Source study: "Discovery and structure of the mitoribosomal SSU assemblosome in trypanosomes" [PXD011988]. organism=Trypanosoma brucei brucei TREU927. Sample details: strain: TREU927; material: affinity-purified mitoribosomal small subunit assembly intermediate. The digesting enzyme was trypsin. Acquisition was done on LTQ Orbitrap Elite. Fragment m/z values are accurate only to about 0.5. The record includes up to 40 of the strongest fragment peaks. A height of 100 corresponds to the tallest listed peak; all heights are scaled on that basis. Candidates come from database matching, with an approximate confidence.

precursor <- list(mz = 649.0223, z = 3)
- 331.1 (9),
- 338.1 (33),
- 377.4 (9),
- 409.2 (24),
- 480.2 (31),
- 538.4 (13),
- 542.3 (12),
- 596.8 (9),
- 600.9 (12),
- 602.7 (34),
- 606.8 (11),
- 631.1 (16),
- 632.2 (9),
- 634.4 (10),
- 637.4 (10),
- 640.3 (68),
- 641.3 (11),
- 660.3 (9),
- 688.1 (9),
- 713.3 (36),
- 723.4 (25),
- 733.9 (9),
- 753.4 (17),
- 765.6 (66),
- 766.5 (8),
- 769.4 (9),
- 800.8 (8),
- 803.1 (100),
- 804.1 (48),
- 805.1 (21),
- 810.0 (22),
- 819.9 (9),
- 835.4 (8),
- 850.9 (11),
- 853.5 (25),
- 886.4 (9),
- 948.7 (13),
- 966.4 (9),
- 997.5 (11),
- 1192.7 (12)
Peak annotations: 640.3 is y5, 338.1 is y2, 480.2 is y4, 409.2 is y3, 753.4 is y6, 538.4 is b5, 948.7 is b9, 1192.7 is b11, 997.5 is y8, 641.3 is y5 iso1, 769.4 is b14(2+), 733.9 is b13(2+), 596.8 is b11(2+), 886.4 is b16(2+), 377.4 is y6(2+)
Top hit: IPLTLLPTVDELC(+57.02)AAYR - 90%
Chemical formula: C88H145N21O26S; Precursor mass error: +3.1 ppm; Explained intensity: 34%; Residues the ladder does not order: I1-L5, L6-V9, D10-E11